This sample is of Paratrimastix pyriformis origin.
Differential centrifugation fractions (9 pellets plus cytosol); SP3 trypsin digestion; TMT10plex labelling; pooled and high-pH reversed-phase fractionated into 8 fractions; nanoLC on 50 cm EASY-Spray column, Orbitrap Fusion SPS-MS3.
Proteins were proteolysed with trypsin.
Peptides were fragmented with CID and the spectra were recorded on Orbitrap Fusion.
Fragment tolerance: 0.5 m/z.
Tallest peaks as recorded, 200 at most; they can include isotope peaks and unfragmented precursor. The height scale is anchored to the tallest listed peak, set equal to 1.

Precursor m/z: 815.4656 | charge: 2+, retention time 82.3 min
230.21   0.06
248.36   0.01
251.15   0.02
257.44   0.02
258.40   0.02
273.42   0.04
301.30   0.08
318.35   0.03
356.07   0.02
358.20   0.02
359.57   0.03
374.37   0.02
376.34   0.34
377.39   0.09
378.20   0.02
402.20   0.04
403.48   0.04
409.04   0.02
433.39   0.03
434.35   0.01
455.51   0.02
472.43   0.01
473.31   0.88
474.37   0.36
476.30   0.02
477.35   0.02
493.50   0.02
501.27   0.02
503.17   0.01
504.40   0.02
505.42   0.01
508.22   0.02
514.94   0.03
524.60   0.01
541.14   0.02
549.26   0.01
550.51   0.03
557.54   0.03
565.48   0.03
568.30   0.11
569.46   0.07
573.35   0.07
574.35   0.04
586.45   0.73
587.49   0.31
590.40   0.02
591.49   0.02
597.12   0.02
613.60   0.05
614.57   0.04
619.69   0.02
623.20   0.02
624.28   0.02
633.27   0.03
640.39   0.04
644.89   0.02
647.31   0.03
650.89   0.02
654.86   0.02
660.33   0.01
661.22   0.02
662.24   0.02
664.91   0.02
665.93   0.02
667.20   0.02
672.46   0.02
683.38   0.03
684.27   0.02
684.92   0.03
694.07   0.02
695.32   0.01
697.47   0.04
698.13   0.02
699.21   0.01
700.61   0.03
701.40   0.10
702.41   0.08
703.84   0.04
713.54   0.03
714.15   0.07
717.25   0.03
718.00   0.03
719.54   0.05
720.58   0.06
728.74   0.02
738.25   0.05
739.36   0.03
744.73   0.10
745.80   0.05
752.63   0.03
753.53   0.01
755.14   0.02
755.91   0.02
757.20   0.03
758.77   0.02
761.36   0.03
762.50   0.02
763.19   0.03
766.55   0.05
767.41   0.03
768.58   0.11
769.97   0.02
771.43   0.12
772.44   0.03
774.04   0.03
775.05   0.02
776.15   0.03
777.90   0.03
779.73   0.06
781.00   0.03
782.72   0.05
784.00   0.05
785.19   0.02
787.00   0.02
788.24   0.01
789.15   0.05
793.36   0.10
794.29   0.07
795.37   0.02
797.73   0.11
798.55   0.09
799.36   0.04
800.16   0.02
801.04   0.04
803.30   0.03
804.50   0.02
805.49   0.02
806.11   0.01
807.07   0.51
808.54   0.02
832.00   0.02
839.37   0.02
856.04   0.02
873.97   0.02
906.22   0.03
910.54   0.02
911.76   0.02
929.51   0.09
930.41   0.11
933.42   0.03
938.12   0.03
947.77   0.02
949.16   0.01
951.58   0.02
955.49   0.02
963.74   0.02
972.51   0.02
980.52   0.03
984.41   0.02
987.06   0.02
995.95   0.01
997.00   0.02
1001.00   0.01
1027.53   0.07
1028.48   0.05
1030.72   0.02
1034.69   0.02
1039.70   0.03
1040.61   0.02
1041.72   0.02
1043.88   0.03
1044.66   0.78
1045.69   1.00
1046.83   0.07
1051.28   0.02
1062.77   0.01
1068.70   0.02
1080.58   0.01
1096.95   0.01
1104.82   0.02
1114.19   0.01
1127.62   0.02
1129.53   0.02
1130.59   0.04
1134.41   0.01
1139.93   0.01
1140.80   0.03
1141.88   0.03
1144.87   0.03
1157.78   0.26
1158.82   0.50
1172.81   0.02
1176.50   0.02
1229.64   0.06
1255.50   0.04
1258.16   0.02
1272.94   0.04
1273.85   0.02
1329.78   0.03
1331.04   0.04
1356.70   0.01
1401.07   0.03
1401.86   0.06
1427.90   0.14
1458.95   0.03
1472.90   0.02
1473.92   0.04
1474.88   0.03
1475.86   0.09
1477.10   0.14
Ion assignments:
y1 +K[TMT6plex]	376.34
y2 +P	473.31
y3 +I	586.45
y10	1329.78
b1 +[TMT6plex]-A	301.30
b2 +T	402.20
b4 +GN	573.35
b8	1044.66
b9 +I	1157.78
y3-H2O	568.30
y7-H2O	1039.70
b8-NH3	1027.53
b5 or y4	701.40
b7 or y6	929.51
y1 13C	377.39
y2 13C	474.37
y3 13C	587.49
b8-NH3 13C	1028.48
Candidate: [TMT6plex]-ATGNQDLDIPK[TMT6plex]
Confidence: almost certain
Not ruled out: none close
Share of listed intensity explained: 37% | Cleavages seen: 6 of 10 | From protein: Pre-mRNA-splicing factor RBM22 (PAPYR_4879, A0ABQ8UN12) | Position in protein: 94-104 | Cleavage: one end was not made by the enzyme